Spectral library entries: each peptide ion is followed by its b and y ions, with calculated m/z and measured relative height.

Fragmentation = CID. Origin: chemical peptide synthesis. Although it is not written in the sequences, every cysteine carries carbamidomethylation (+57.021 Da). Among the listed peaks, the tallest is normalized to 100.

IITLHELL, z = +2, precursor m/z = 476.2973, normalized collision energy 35
{227.175, 28} b2
{245.186, 2} y2
{328.223, 3} b3
{354.208, 2} b6^2
{363.213, 1} y6^2
{374.229, 1} y3
{410.750, 22} b7^2
{419.755, 4} y7^2
{511.287, 4} y4
{578.366, 2} b5
{624.372, 5} y5
{707.409, 9} b6
{725.419, 100} y6
{820.493, 39} b7
{838.503, 4} y7

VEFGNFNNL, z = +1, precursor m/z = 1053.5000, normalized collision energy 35
{360.188, 2} y3
{376.187, 2} b3
{433.208, 2} b4
{507.256, 5} y4
{547.251, 7} b5
{621.299, 5} y5
{678.321, 16} y6
{694.320, 24} b6
{808.362, 41} b7
{825.389, 100} y7
{922.405, 41} b8
{954.432, 2} y8

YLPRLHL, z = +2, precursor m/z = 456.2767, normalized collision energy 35
{269.161, 2} y2
{277.155, 19} b2
{318.203, 48} y5^2
{374.745, 4} y6^2
{390.729, 30} b6^2
{538.346, 1} y4
{635.399, 100} y5
{643.393, 4} b5
{780.452, 2} b6